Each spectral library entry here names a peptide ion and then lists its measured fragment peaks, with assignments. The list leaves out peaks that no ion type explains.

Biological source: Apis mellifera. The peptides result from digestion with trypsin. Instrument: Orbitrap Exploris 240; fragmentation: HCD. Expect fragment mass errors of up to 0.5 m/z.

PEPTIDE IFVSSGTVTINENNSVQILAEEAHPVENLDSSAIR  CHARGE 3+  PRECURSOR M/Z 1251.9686
mz: 175.17; height: 12; ion: y1
mz: 233.27; height: 39; ion: a2
mz: 261.22; height: 54; ion: b2
mz: 288.30; height: 5; ion: y2
mz: 341.23; height: 6; ion: y3-H2O
mz: 359.22; height: 7; ion: y3
mz: 360.22; height: 13; ion: b3
mz: 428.25; height: 9; ion: y4-H2O
mz: 446.32; height: 6; ion: y4
mz: 447.23; height: 7; ion: b4
mz: 515.36; height: 6; ion: y5-H2O
mz: 516.34; height: 9; ion: b5-H2O or y5-NH3
mz: 533.33; height: 46; ion: y5
mz: 534.24; height: 15; ion: y5 iso1
mz: 648.38; height: 8; ion: y6
mz: 674.38; height: 16; ion: b7-H2O
mz: 761.53; height: 8; ion: y7
mz: 773.48; height: 7; ion: b8-H2O
mz: 875.57; height: 18; ion: y8
mz: 876.53; height: 6; ion: y8 iso1
mz: 1004.58; height: 12; ion: y9
mz: 1200.80; height: 100; ion: y11
mz: 1201.73; height: 57; ion: y11 iso1
mz: 1337.84; height: 24; ion: y12
mz: 1338.82; height: 18; ion: y12 iso1
mz: 1375.30; height: 5; ion: y25++
mz: 1408.86; height: 13; ion: y13
mz: 1409.90; height: 11; ion: y13 iso1
mz: 1537.99; height: 11; ion: y14
mz: 1538.83; height: 8; ion: y14 iso1
mz: 1666.98; height: 9; ion: y15
mz: 1667.97; height: 6; ion: y15 iso1
mz: 1738.01; height: 15; ion: y16
mz: 1739.01; height: 14; ion: y16 iso1
mz: 1851.06; height: 12; ion: y17
mz: 1852.05; height: 14; ion: y17 iso1
Match probability: 99%

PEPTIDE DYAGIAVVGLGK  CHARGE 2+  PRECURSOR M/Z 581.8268
mz: 129.17; height: 10; ion: y1-H2O
mz: 136.20; height: 24; ion: imm(Y)
mz: 147.18; height: 11; ion: y1
mz: 187.19; height: 10; ion: y2-NH3
mz: 204.22; height: 16; ion: y2
mz: 251.16; height: 100; ion: a2
mz: 261.15; height: 6; ion: b2-H2O
mz: 279.19; height: 39; ion: b2
mz: 299.27; height: 7; ion: y3-H2O
mz: 317.22; height: 7; ion: y3
mz: 350.12; height: 10; ion: b3
mz: 374.30; height: 23; ion: y4
mz: 407.20; height: 12; ion: b4
mz: 473.38; height: 19; ion: y5
mz: 474.25; height: 5; ion: y5 iso1
mz: 572.41; height: 8; ion: y6
mz: 643.51; height: 23; ion: y7
mz: 644.48; height: 6; ion: y7 iso1
mz: 756.53; height: 6; ion: y8
mz: 813.59; height: 12; ion: y9
mz: 884.59; height: 9; ion: y10
Match probability: 99%

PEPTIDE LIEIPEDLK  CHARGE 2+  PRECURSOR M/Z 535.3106
mz: 129.17; height: 8; ion: y1-H2O
mz: 147.20; height: 9; ion: y1
mz: 199.25; height: 100; ion: a2
mz: 227.19; height: 35; ion: b2
mz: 242.22; height: 2; ion: y2-H2O
mz: 243.23; height: 14; ion: y2-NH3
mz: 260.24; height: 21; ion: y2
mz: 356.24; height: 15; ion: b3
mz: 375.29; height: 14; ion: y3
mz: 376.22; height: 2; ion: y3 iso1
mz: 486.36; height: 2; ion: y4-H2O
mz: 504.31; height: 5; ion: y4
mz: 583.41; height: 7; ion: y5-H2O
mz: 601.40; height: 75; ion: y5
mz: 602.38; height: 21; ion: y5 iso1
mz: 697.34; height: 3; ion: y6-NH3
mz: 714.51; height: 13; ion: y6
mz: 715.50; height: 4; ion: y6 iso1
mz: 825.54; height: 7; ion: y7-H2O
mz: 843.51; height: 19; ion: y7
mz: 844.52; height: 9; ion: y7 iso1
mz: 956.59; height: 3; ion: y8
Match probability: 99%

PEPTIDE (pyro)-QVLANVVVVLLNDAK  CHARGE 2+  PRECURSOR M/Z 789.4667
mz: 129.15; height: 11; ion: y1-H2O
mz: 147.22; height: 10; ion: y1
mz: 183.19; height: 10; ion: a2
mz: 201.16; height: 15; ion: y2-NH3
mz: 211.15; height: 10; ion: b2
mz: 218.18; height: 22; ion: y2
mz: 296.22; height: 12; ion: a3
mz: 316.18; height: 11; ion: y3-NH3
mz: 324.24; height: 100; ion: b3
mz: 333.27; height: 16; ion: y3
mz: 395.23; height: 45; ion: b4
mz: 447.27; height: 39; ion: y4
mz: 509.26; height: 34; ion: b5
mz: 510.37; height: 10; ion: b5 iso1
mz: 560.34; height: 36; ion: y5
mz: 561.29; height: 9; ion: y5 iso1
mz: 608.43; height: 78; ion: b6
mz: 609.34; height: 16; ion: b6 iso1
mz: 673.38; height: 33; ion: y6
mz: 674.38; height: 10; ion: y6 iso1
mz: 707.41; height: 9; ion: b7
mz: 772.62; height: 34; ion: y7
mz: 871.55; height: 45; ion: y8
mz: 872.52; height: 13; ion: y8 iso1
mz: 970.64; height: 45; ion: y9
mz: 971.54; height: 18; ion: y9 iso1
mz: 1069.76; height: 12; ion: y10
Match probability: 99%

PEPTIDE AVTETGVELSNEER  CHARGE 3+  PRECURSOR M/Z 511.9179
mz: 143.22; height: 95; ion: a2
mz: 157.21; height: 13; ion: y1-H2O
mz: 158.15; height: 16; ion: y1-NH3
mz: 171.18; height: 38; ion: b2
mz: 175.21; height: 70; ion: y1
mz: 304.24; height: 100; ion: y2
mz: 433.29; height: 17; ion: y3
mz: 541.31; height: 17; ion: b6-H2O
mz: 547.26; height: 28; ion: y4
mz: 617.35; height: 15; ion: y5-NH3
mz: 634.34; height: 92; ion: y5
mz: 635.33; height: 29; ion: y5 iso1
mz: 747.45; height: 41; ion: y6
mz: 748.42; height: 15; ion: y6 iso1
mz: 876.51; height: 26; ion: y7
mz: 877.45; height: 18; ion: y7 iso1
Match probability: 99%

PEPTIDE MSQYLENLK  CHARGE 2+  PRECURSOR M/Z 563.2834
mz: 129.10; height: 37; ion: y1-H2O
mz: 136.15; height: 46; ion: imm(Y)
mz: 147.21; height: 62; ion: y1
mz: 191.17; height: 78; ion: a2
mz: 201.17; height: 22; ion: b2-H2O
mz: 219.17; height: 42; ion: b2
mz: 243.18; height: 27; ion: y2-NH3 or y4-H2O++
mz: 260.23; height: 37; ion: y2
mz: 329.18; height: 55; ion: b3-H2O
mz: 347.16; height: 20; ion: b3
mz: 374.30; height: 84; ion: y3
mz: 375.25; height: 18; ion: y3 iso1
mz: 492.28; height: 14; ion: b4-H2O
mz: 503.32; height: 100; ion: y4
mz: 504.31; height: 18; ion: y4 iso1
mz: 616.43; height: 96; ion: y5
mz: 617.36; height: 28; ion: y5 iso1
mz: 779.53; height: 98; ion: y6
mz: 780.50; height: 46; ion: y6 iso1
mz: 907.54; height: 22; ion: y7
mz: 994.62; height: 56; ion: y8
mz: 995.57; height: 25; ion: y8 iso1
Match probability: 99%